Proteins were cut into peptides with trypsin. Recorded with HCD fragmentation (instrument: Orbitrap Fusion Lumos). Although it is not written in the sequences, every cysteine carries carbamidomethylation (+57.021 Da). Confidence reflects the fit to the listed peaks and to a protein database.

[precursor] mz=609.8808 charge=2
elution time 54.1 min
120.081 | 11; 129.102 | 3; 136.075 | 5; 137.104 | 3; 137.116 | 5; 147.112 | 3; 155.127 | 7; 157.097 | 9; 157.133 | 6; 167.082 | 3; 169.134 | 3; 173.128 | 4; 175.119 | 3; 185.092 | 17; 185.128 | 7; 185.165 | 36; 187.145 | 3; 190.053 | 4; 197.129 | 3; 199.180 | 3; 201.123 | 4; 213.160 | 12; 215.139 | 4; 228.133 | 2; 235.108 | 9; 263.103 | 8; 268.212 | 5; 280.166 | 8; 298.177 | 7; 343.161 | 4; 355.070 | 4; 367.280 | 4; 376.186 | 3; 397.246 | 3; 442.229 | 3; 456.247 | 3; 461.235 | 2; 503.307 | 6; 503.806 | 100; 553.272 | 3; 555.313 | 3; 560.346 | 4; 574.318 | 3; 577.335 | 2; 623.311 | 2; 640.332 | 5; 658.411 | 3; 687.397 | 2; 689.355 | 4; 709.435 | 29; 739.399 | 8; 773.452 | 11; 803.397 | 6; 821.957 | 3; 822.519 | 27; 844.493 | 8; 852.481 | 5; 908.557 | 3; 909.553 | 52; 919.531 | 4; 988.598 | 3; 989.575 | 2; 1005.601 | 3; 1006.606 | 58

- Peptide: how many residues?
  Length: 11 residues.

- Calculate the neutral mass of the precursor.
  In daltons, 1217.747, from (m/z − 1.00728) × 2.

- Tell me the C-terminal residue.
  The residue is lysine (K).

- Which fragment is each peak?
  - y1 +K(+8), 155.127
- y2 +L, 268.212
- y3 +V, 367.280
- y6 +VNE, 709.435
- y7 +I, 822.519
- y8 +S, 909.553
- y9 +P, 1006.606
- y9 2+, 503.806
- y10 2+ +L, 560.346
- b2 +VL, 213.160
- b4 +PS, 397.246
- b8, 852.481
- y1-H2O, 137.116
- y9-H2O, 988.598
- y9-NH3, 989.575
- a2, 185.165
- internal PS-CO, 157.097
- internal PS-H2O, 167.082
- internal SI-CO, 173.128
- internal PS, 185.092
- internal SI, 201.123
- internal LPS-H2O, 280.166
- internal LPS, 298.177
- internal VNE, 343.161
- internal VNEV, 442.229
- internal IVNE, 456.247
- internal PSIVNE, 640.332

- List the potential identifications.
  VLPSIVNEVLK(+8)
Probability: 0.99
Other contenders: none found

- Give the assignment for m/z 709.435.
  m/z 709.435 is assigned as y6, that is, the last 6 residues (VNEVLK), charge 1+.